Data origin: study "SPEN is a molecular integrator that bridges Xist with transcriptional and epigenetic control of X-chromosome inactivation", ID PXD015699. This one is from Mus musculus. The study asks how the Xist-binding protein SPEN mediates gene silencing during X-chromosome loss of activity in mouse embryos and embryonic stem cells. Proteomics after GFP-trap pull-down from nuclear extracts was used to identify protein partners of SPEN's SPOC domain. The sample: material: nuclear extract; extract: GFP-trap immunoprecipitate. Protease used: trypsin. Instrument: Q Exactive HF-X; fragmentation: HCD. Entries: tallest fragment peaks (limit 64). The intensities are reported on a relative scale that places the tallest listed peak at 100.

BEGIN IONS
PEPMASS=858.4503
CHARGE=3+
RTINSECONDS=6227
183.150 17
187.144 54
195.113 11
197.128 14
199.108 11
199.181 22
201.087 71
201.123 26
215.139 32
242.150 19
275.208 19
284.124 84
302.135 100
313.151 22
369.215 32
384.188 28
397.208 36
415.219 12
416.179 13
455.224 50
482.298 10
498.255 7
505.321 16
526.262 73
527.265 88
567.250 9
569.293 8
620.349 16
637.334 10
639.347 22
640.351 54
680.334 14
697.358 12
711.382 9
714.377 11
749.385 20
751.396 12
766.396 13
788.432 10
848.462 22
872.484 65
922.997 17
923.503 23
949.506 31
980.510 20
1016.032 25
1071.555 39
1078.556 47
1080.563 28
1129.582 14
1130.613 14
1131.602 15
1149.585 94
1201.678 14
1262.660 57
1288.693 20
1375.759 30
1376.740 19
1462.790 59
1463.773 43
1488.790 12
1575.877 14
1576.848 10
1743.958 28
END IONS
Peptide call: AETIQADTPALSLIAETVEDMVKK
Confidence in the match: 99%
PTMs: none
Formula: C111H189N27O40S
Calculated monoisotopic mass: 2572.3306 Da
Mass error: -0.6 ppm
Intensity explained: 63%
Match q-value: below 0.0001
Protein match: Mediator of RNA polymerase II transcription subunit 1 (Med1, Q925J9)
Position in protein: 515-538
Taxon: Mus musculus
Measured neutral mass: 2572.329 Da
Residues the ladder does not order: A1-E2, P9-A10, M21-V22
Peak assignments:
302.135 b3+
1149.585 y10+
284.124 b3-H2O+
201.087 b2+
872.484 y16++
1462.790 y13+
1262.660 y11+
187.144 int(TI-CO)
1078.556 y9+
1071.555 y20-NH3++
397.208 b4-H2O+
215.139 int(TI)
369.215 int(PALS)
949.506 y8+
1375.759 y12+
1743.958 y16+
201.123 int(LS)
1016.032 y19++
923.503 y17++ isotope
848.462 y7+
749.385 y6+
980.510 y18++
275.208 y2+
242.150 int(IQ)
922.997 y17++
505.321 y4+
620.349 y5+
197.128 int(TI-H2O)
1575.877 y14+
416.179 int(QADT)
415.219 b4+
199.108 int(TP)
482.298 int(PALSL)
788.432 y14++